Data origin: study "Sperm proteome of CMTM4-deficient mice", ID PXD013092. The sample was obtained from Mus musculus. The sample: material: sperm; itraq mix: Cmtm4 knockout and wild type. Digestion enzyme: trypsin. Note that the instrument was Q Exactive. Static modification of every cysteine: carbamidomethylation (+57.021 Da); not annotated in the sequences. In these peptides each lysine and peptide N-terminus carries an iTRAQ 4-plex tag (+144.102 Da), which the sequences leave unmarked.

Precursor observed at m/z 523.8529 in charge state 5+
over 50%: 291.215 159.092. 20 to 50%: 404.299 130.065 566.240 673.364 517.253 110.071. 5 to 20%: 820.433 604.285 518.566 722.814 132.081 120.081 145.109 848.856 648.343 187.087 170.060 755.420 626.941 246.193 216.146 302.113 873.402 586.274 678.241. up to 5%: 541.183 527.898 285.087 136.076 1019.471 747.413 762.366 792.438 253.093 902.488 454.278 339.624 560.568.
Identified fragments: immonium H = 110.071, cleaved tag = 145.109, immonium W = 159.092, b1 = 216.146, int(HD) = 253.093, y1 = 291.215, int(WD) = 302.113, y2 = 404.299, b3 = 517.253, b12(3+) = 527.898, b13(3+) = 566.240, b4-H2O = 586.274, b4 = 604.285, b11(2+) = 722.814, b13(2+) = 848.856, b6-H2O = 873.402, b7 = 1019.471
Candidate peptides:
1. AWDSWTQHCAGHDLSEWLK (0.99)
Modifications: only the fixed ones | Molecular formula: C112[13C]6H167N31[15N]2O33S | Calculated mass: 2614.2267 Da | Intensity explained: 66% | Backbone bonds with an ion: 9 of 18 | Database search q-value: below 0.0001 | Organism: Mus musculus | Order taken from the database: W2-D3, W5-Q7, H8-G11, L14-W17